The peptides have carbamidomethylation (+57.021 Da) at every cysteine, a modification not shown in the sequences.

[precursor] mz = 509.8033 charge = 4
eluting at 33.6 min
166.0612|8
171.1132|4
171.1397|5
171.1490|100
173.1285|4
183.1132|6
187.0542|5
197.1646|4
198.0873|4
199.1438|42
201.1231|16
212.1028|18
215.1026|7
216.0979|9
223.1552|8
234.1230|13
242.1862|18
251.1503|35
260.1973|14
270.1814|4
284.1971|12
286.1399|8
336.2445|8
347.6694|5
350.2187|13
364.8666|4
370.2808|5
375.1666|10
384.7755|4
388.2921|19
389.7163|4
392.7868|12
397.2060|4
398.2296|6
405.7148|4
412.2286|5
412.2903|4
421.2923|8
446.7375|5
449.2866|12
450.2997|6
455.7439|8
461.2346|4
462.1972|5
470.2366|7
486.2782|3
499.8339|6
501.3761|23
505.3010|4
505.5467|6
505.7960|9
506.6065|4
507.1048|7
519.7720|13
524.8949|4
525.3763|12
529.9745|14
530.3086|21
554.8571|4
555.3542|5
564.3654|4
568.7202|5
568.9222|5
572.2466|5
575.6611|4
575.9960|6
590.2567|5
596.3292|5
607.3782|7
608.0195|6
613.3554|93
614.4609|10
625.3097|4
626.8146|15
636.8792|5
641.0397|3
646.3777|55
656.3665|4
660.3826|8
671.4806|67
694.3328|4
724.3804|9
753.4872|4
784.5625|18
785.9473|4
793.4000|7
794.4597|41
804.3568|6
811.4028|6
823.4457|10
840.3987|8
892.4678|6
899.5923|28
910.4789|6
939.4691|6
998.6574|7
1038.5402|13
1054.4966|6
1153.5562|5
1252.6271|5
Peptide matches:
- VVLHPNYSQVDIGLIKLK (0.99)
Monoisotopic mass: 2035.1830 Da | Precursor error: +0.5 ppm | Matched intensity: 79% | Bonds covered: 15 of 17 | Order not shown by the fragments: P5-N6, L17-K18
Annotation: 171.1132 = internal-IG, 171.1490 = a_2, 198.0873 = internal-SQ-H2O, 199.1438 = b_2, 212.1028 = internal-PN, 215.1026 = internal-VD, 216.0979 = internal-SQ, 223.1552 = internal-LH-CO, 242.1862 = y_2-H2O, 251.1503 = internal-LH, 260.1973 = y_2, 284.1971 = internal-IGL, 286.1399 = internal-DIG, 336.2445 = y_6^2, 350.2187 = internal-VLH, 370.2808 = y_3-H2O, 375.1666 = internal-PNY, 388.2921 = y_3, 392.7868 = y_7^2, 412.2286 = b_7^2, 412.2903 = internal-GLIK, 421.2923 = a_4, 446.7375 = b_8-H2O^2, 449.2866 = b_4, 450.2997 = y_8^2, 455.7439 = b_8^2, 462.1972 = internal-PNYS, 499.8339 = y_9^2, 501.3761 = y_4, 505.3010 = precursor-H2O^4, 505.5467 = precursor-NH3^4, 505.7960 = precursor-NH3^4 isotope, 519.7720 = b_9^2, 529.9745 = y_14^3, 530.3086 = y_14^3 isotope, 554.8571 = y_10-H2O^2, 555.3542 = y_10-NH3^2, 575.6611 = y_15^3, 575.9960 = y_15^3 isotope, 590.2567 = internal-PNYSQ, 607.3782 = y_11^2, 613.3554 = y_16^3, 614.4609 = y_5, 626.8146 = b_11^2, 646.3777 = y_17^3, 660.3826 = b_6, 671.4806 = y_6, 784.5625 = y_7, 785.9473 = y_14-NH3^2, 794.4597 = y_14^2, 823.4457 = b_7, 892.4678 = b_8-H2O, 899.5923 = y_8, 910.4789 = b_8, 998.6574 = y_9, 1038.5402 = b_9, 1252.6271 = b_11

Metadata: Conditions of this sample: material: plasma. Digested with trypsin. Fragmented by HCD.